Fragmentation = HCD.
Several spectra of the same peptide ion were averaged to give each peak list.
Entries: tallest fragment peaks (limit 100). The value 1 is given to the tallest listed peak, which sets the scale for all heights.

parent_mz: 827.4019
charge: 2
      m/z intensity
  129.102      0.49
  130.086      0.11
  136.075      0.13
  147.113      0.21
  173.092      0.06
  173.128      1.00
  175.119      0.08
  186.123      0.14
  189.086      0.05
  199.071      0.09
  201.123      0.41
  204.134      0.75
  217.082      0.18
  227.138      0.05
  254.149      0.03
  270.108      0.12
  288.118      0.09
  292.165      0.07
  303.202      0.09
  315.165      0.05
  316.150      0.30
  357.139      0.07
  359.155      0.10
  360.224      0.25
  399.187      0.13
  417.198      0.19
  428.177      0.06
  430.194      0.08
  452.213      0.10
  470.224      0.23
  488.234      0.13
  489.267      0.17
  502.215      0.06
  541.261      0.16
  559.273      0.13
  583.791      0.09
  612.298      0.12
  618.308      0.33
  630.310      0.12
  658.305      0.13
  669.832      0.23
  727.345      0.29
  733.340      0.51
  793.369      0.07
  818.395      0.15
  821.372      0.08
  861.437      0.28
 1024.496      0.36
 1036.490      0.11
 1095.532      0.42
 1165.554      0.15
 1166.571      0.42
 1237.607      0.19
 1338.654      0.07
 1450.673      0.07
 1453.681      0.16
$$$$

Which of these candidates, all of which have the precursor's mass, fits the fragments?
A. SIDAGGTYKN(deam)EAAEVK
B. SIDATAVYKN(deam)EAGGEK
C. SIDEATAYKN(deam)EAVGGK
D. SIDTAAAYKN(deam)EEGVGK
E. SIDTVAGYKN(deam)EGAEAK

It is D, SIDTAAAYKN(deam)EEGVGK. Matched b and y ions stand at 7 for A, 14 for B, 11 for C, 26 for D and 9 for E.

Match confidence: 0.99
Assignments: 129.102 = y1-18 | 130.086 = y1-17 | 136.075 = immonium Y | 147.113 = y1 | 173.092 = internal-TA | 173.128 = a2 | 186.123 = y2-18 | 189.086 = internal-DT-28 | 199.071 = internal-DT-18 | 201.123 = b2 | 204.134 = y2 | 217.082 = internal-DT | 270.108 = internal-DTA-18 | 288.118 = internal-DTA | 292.165 = internal-YK | 303.202 = y3 | 315.165 = internal-TAAA | 316.150 = b3 | 359.155 = internal-DTAA | 360.224 = y4 | 399.187 = b4-18 | 417.198 = b4 | 470.224 = b5-18 | 488.234 = b5 | 489.267 = y5 | 502.215 = internal-KN(deam)EE | 541.261 = b6-18 | 559.273 = b6 | 583.791 = y11^2 | 612.298 = b7-18 | 618.308 = y6 | 630.310 = b7 | 669.832 = y13^2 | 727.345 = y14^2 | 733.340 = y7 | 793.369 = b8 | 818.395 = precursor-18^2 | 861.437 = y8 | 1024.496 = y9 | 1036.490 = b10 | 1095.532 = y10 | 1166.571 = y11 | 1237.607 = y12 | 1338.654 = y13 | 1450.673 = b14 | 1453.681 = y14